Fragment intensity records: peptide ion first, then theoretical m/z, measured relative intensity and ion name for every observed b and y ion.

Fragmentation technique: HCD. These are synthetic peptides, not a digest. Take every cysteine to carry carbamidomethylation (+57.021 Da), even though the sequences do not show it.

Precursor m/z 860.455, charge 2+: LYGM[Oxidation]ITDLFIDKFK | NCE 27
147.11(8) <y1>
277.15(16) <b2>
294.18(16) <y2>
334.18(18) <b3>
422.28(20) <y3>
481.21(35) <b4>
537.30(21) <y4>
594.30(12) <b5>
620.35(4) <y10²⁺>
650.39(15) <y5>
693.87(15) <y11²⁺>
695.34(4) <b6>
713.87(3) <b12²⁺>
722.38(100) <y12²⁺>
787.40(1) <b13²⁺>
797.46(21) <y6>
803.91(55) <y13²⁺>
810.37(17) <b7>
910.54(33) <y7>
923.45(5) <b8>
1025.57(24) <y8>
1070.52(6) <b9>
1126.61(65) <y9>
1183.61(4) <b10>
1239.70(30) <y10>
1298.63(5) <b11>
1386.73(3) <y11>
1426.73(2) <b12>
1443.76(27) <y12>
1573.80(1) <b13>

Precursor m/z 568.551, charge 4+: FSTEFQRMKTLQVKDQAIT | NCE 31
120.07(100) <y1>
233.15(13) <y2>
235.11(32) <b2>
465.20(3) <b4>
511.29(3) <y13³⁺>
553.98(4) <y14³⁺>
578.28(3) <b9²⁺>
603.00(5) <y15³⁺>
613.99(11) <b15³⁺>
628.81(7) <b10²⁺>
656.67(5) <b16³⁺>
675.37(13) <y6>
679.70(14) <y17³⁺>
680.35(30) <b17³⁺>
685.35(7) <b11²⁺>
688.38(6) <y12²⁺>
708.71(47) <y18³⁺>
749.38(7) <b12²⁺>
774.44(6) <y7>
798.91(20) <b13²⁺>
862.96(11) <b14²⁺>
904.00(10) <y15²⁺>
920.47(5) <b15²⁺>
1020.02(16) <b17²⁺>

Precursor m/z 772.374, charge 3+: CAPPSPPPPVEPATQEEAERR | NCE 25
232.08(19) <b2>
329.13(18) <b3>
513.21(9) <b5>
593.79(4) <y10²⁺>
804.90(8) <y14²⁺>
853.43(18) <y15²⁺>
901.96(100) <y16²⁺>
945.47(15) <y17²⁺>
994.00(70) <y18²⁺>
1042.52(61) <y19²⁺>

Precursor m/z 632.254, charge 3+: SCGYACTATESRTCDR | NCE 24
175.12(2) <y1>
248.07(19) <b2>
305.09(5) <b3>
468.15(3) <b4>
512.73(1) <y8²⁺>
548.25(2) <y9²⁺>
598.77(4) <y10²⁺>
678.79(16) <y11²⁺>
714.30(37) <y12²⁺>
794.36(1) <y6>
795.84(16) <y13²⁺>
824.35(100) <y14²⁺>

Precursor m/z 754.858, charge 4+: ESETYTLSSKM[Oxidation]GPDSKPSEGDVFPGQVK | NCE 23
147.11(6) <y1>
216.13(3) <y4²⁺>
217.08(56) <b2>
246.18(2) <y2>
264.66(21) <y5²⁺>
338.19(15) <y6²⁺>
346.12(12) <b3>
447.17(9) <b4>
528.31(80) <y5>
562.95(5) <y16³⁺>
630.32(9) <y12²⁺>
673.67(8) <y19³⁺>
675.38(30) <y6>
702.68(22) <y20³⁺>
731.69(59) <y21³⁺>
737.88(19) <y14²⁺>
769.38(49) <y22³⁺>
803.07(100) <y23³⁺>
824.37(7) <b7>
843.92(13) <y16²⁺>
857.42(44) <y24³⁺>
872.43(14) <y17²⁺>
891.10(40) <y25³⁺>
934.12(77) <y26³⁺>
945.95(10) <y18²⁺>
963.13(7) <y27³⁺>
1121.99(9) <b21²⁺>
1171.52(11) <b22²⁺>
1259.63(7) <y12>